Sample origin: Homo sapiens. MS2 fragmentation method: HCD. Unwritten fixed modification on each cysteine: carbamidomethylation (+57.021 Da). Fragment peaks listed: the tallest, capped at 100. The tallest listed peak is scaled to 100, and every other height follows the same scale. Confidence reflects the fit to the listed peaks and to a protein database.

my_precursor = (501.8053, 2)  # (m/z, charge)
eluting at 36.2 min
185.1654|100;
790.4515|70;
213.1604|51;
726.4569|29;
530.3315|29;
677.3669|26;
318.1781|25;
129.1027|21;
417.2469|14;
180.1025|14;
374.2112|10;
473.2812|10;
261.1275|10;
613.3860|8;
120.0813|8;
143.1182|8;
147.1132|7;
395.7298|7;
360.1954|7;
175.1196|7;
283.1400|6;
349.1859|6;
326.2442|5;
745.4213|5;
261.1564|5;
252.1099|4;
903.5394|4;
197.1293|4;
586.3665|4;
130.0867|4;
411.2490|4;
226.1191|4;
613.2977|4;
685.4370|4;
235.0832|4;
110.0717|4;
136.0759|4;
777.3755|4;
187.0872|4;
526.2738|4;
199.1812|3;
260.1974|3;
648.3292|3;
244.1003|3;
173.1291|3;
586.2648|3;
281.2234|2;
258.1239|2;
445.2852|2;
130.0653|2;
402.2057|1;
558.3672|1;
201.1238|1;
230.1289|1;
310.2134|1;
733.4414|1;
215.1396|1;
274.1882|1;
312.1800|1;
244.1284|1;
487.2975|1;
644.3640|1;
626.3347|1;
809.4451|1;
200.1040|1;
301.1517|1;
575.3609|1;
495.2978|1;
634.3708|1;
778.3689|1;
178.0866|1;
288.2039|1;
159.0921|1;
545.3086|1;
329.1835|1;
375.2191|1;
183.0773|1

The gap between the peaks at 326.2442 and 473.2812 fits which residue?
Difference 147.0370, in line with methionine (M) with oxidation (residue mass 147.0354).

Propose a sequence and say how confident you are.
1. VIIM[+15.9949]LVGNK (99%)

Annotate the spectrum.
a(2)	185.1654
y(7)	790.4515
b(2)	213.1604
y(7)-CH4SO	726.4569
y(5)	530.3315
y(6)	677.3669
y(3)	318.1781
y(1)-H2O	129.1027
y(4)	417.2469
int. IIM[+15.9949]	374.2112
b(4)	473.2812
int. IM[+15.9949]	261.1275
y(1)	147.1132
y(7)^2	395.7298
int. M[+15.9949]LV	360.1954
b(3)	326.2442
y(2)	261.1564
y(8)	903.5394
b(5)	586.3665
y(1)-NH3	130.0867
b(6)	685.4370
a(4)	445.2852
a(5)	558.3672
y(2)-NH3	244.1284
int. IIM[+15.9949]L	487.2975
y(3)-NH3	301.1517